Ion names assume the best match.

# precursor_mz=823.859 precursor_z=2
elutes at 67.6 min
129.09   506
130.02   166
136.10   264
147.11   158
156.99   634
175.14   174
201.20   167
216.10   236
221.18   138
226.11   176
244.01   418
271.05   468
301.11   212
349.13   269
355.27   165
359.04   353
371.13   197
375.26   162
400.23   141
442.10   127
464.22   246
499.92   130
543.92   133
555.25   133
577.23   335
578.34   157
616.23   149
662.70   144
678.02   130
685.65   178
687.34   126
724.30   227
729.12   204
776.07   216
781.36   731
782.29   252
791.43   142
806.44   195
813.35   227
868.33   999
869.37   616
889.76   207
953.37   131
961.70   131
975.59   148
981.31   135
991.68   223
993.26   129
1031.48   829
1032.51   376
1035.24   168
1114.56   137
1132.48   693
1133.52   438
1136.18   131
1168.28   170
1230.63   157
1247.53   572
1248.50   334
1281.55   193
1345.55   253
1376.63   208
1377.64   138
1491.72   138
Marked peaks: 175.14 y1 +R; 349.13 y3 +CA; 464.22 y4 +D; 577.23 y5 +L; 724.30 y6 +F; 781.36 y7 +G; 868.33 y8 +S; 1031.48 y9 +Y; 1132.48 y10 +T; 1247.53 y11 +D; 1376.63 y12 +E; 156.99 b2 +GV; 271.05 b3 +N; 400.23 b4 +E; 616.23 b6 +DT; 1281.55 b12-NH3; 129.09 a2; 136.10 imm(Y); 578.34 y5 iso1; 782.29 y7 iso1; 869.37 y8 iso1; 1032.51 y9 iso1; 1133.52 y10 iso1; 1248.50 y11 iso1; 1377.64 y12 iso1
Sequence: GVNEDTYSGFLDCAR (prob. 99%)
Modifications: none
Calculated monoisotopic mass: 1645.7042 Da
Matched intensity: 59%
Backbone bonds with an ion: 12 of 14
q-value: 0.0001
Species: Mus musculus
Order taken from the database: G1-V2, C13-A14

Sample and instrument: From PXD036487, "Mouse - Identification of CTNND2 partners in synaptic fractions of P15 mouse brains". Species of origin: Mus musculus. Recorded for this sample: strain: Swiss; material: brain synaptic membrane fraction; time: postnatal day 15. Protein digestion was performed with trypsin. The mass spectrometer used was Orbitrap Fusion, with HCD as the fragmentation method. Fragments were measured at unit resolution, so match them within 0.5 m/z.